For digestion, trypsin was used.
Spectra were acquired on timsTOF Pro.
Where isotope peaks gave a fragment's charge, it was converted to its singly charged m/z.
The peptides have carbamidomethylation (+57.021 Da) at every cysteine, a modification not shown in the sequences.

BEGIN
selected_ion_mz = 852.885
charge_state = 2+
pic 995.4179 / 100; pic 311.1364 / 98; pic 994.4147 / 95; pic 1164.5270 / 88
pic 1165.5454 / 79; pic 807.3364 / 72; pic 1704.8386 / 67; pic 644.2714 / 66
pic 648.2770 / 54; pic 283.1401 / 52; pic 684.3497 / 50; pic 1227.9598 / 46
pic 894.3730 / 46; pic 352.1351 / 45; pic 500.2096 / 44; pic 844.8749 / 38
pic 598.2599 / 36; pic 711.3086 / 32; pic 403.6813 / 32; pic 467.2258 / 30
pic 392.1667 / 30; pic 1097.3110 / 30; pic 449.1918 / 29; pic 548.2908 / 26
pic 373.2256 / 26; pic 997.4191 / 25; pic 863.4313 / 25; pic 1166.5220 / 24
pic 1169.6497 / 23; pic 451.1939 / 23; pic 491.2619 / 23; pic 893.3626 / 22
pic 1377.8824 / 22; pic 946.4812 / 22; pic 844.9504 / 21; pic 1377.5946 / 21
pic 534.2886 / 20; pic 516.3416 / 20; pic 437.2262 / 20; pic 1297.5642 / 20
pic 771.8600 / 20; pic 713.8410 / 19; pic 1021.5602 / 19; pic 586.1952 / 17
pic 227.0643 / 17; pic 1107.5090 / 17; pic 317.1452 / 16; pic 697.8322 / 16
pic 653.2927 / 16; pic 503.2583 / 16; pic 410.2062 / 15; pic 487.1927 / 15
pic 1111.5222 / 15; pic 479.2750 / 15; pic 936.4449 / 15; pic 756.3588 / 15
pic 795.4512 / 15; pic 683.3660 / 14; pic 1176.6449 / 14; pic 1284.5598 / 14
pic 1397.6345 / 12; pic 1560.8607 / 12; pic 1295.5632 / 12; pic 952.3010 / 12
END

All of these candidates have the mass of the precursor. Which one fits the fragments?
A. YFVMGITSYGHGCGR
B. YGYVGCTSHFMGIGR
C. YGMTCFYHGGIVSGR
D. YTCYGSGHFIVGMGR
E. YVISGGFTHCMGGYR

Chosen: A (YFVMGITSYGHGCGR).

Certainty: very strong, 99%
Assigned peaks:
mz,ion
283.1401,a2
311.1364,b2
392.1667,y3
410.2062,b3
449.1918,y4
598.2599,b5
648.2770,y12^2
697.8322,y13^2
893.3626,y8
994.4147,y9
995.4179,y9 iso1
1107.5090,y10
1164.5270,y11
1295.5632,y12
1377.5946,y13-NH3